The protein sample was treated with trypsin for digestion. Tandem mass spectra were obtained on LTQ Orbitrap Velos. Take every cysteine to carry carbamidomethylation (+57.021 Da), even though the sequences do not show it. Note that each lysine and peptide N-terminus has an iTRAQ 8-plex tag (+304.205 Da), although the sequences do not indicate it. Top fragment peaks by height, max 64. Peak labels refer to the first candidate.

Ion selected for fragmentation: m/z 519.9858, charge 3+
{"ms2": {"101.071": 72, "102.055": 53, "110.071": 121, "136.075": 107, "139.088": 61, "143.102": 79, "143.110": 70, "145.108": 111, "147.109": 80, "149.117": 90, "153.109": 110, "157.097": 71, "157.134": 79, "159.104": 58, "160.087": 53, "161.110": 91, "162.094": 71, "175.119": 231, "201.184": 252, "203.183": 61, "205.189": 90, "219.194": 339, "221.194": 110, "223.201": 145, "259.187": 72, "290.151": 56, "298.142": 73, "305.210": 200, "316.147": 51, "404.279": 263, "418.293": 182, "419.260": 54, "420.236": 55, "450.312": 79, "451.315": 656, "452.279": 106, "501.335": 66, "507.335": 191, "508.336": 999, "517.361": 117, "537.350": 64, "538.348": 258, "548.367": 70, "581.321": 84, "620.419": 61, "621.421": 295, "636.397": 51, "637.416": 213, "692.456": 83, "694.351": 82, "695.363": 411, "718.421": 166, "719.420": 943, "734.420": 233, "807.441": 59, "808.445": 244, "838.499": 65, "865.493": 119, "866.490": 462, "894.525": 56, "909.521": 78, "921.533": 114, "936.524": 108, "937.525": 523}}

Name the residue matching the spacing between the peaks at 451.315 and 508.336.
The distance between the peaks is 57.021, which fits the residue mass of glycine (G), 57.021.

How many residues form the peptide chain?
Peptide length = 9 residues.

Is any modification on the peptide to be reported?
No, nothing to report.

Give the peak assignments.
* 451.315 = y1
* 508.336 = y2
* 621.421 = y3
* 692.456 = y4
* 404.279 = b1
* 517.361 = b2
* 719.420 = b4
* 866.490 = b5
* 937.525 = b6
* 316.147 = int LSD
* 305.210 = whole tag

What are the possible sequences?
1) VLSDFALGK (confident, 99%)

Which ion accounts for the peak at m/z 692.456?
Assignment for m/z 692.456: y4, i.e. the last 4 residues (ALGK), charge 1+.

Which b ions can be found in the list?
b1, b2, b4, b5 and b6.